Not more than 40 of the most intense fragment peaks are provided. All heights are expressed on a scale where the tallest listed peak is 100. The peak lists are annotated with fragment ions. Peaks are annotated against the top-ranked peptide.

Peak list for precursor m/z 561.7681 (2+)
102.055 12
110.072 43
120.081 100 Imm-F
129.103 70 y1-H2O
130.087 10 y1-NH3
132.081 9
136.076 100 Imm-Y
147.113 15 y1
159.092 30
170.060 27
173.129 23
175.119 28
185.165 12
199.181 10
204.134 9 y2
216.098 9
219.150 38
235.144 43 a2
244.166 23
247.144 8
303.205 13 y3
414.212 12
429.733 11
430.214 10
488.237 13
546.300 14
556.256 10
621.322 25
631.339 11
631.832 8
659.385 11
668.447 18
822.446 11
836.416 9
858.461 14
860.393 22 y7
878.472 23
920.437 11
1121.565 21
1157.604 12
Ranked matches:
1. VYSFC[Carbamidomethyl]YVGK, 99%
Modifications: carbamidomethylation on C5
Molecular formula: C53H75N11O14S
Theoretical neutral mass: 1121.5216 Da
Cleavages seen: 4 of 8
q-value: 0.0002
Measured neutral mass: 1121.522 Da
Stretches of unproven order: V1-Y2, S3-Y6

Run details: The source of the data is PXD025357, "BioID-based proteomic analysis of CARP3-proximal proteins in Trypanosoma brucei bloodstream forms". The sample derives from Trypanosoma brucei. Experimental condition: material: cells; time: bloodstream form. Digestion of the proteins employed trypsin. Source instrument: Q Exactive. Fragment peaks have been charge-reduced to 1+ wherever their charge could be determined.